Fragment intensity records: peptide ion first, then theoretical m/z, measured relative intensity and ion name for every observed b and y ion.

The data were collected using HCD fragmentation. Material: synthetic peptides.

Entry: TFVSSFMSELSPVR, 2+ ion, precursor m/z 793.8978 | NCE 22
175.12, 140 y1
249.12, 959 b2
274.19, 110 y2
348.19, 440 b3
371.24, 659 y3
435.22, 150 b4
458.27, 819 y4
522.26, 60 b5
571.36, 290 y5
620.31, 40 y11^2+
669.32, 130 b6
669.84, 410 y12^2+
700.40, 210 y6
787.43, 679 y7
800.36, 160 b7
887.40, 40 b8
918.47, 599 y8
1016.44, 120 b9
1065.54, 460 y9
1129.52, 250 b10
1152.57, 400 y10
1216.56, 210 b11
1239.60, 999 y11
1338.67, 430 y12
1412.68, 40 b13

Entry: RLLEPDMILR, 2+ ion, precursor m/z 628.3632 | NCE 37
175.12, 766 y1
270.19, 33 b2
288.20, 67 y2
383.28, 33 b3
401.29, 33 y3
512.32, 333 b4
532.33, 899 y4
724.40, 999 b6
744.41, 533 y6
855.44, 466 b7
873.45, 133 y7
968.52, 233 b8
986.53, 266 y8
1081.61, 100 b9
1099.62, 233 y9

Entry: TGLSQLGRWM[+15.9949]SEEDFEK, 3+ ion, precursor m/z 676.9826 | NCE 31
147.11, 240 y1
159.08, 250 b2
272.16, 210 b3
276.16, 110 y2
359.19, 60 b4
423.22, 240 y3
487.25, 10 b5
538.25, 70 y4
667.29, 90 y5
686.80, 50 y10^2+
715.31, 519 y11^2+
771.85, 420 y12^2+
796.34, 20 y6
803.86, 120 b14^2+
813.46, 20 b8
835.88, 250 y13^2+
879.39, 999 y14^2+
883.37, 100 y7
935.94, 120 y15^2+
964.45, 110 y16^2+

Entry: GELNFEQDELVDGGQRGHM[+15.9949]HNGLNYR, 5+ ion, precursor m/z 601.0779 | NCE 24
175.12, 30 y1
187.07, 130 b2
300.16, 70 b3
414.20, 60 b4
510.74, 10 y8^2+
538.26, 150 y14^3+
561.27, 90 b5
576.60, 879 y15^3+
579.27, 60 y9^2+
609.62, 999 y16^3+
622.33, 20 y5
647.32, 380 y17^3+
661.30, 20 b18^3+
690.33, 190 y18^3+
728.67, 220 y19^3+
771.36, 110 y20^3+
806.88, 20 y14^2+
814.37, 40 y21^3+
818.37, 30 b7
863.39, 30 y22^3+
864.39, 90 y15^2+
873.43, 20 y7
933.39, 20 b8
1062.44, 70 b9
1157.53, 20 y9
1175.52, 30 b10

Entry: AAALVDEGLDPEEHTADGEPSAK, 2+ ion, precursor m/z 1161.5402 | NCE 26
214.12, 130 b3
327.20, 270 b4
402.23, 509 y4
426.27, 200 b5
541.30, 110 b6
571.26, 70 y11^2+
588.30, 320 y6
670.34, 150 b7
684.31, 60 y13^2+
703.33, 90 y7
727.36, 100 b8
774.36, 60 y8
826.87, 70 y16^2+
840.45, 120 b9
875.41, 120 y9
891.39, 180 y17^2+
948.91, 140 y18^2+
955.47, 400 b10
998.44, 150 y19^2+
1012.47, 120 y10
1054.98, 120 y20^2+
1090.50, 110 y21^2+
1141.51, 60 y11
1181.57, 40 b12
1270.55, 30 y12
1310.61, 30 b13
1367.61, 999 y13
1447.67, 60 b14
1482.63, 260 y14
1548.72, 30 b15
1595.72, 50 y15
1619.75, 30 b16
1652.74, 170 y16
1734.78, 150 b17
1781.78, 70 y17
1896.81, 130 y18
1920.85, 220 b19

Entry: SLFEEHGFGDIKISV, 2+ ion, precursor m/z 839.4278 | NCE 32
201.12, 490 b2
205.12, 240 y2
318.20, 120 y3
348.19, 150 b3
446.30, 170 y4
559.38, 160 y5
560.24, 110 b10^2+
616.78, 100 b11^2+
680.83, 90 b12^2+
737.37, 519 b13^2+
743.34, 210 b6
800.36, 200 b7
935.52, 150 y9
947.43, 200 b8
1119.47, 999 b10
1232.56, 809 b11
1360.65, 260 b12

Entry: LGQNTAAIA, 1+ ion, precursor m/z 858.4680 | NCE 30
299.17, 512 b3
413.21, 400 b4
514.26, 250 b5
585.30, 450 b6
656.34, 999 b7
769.42, 162 b8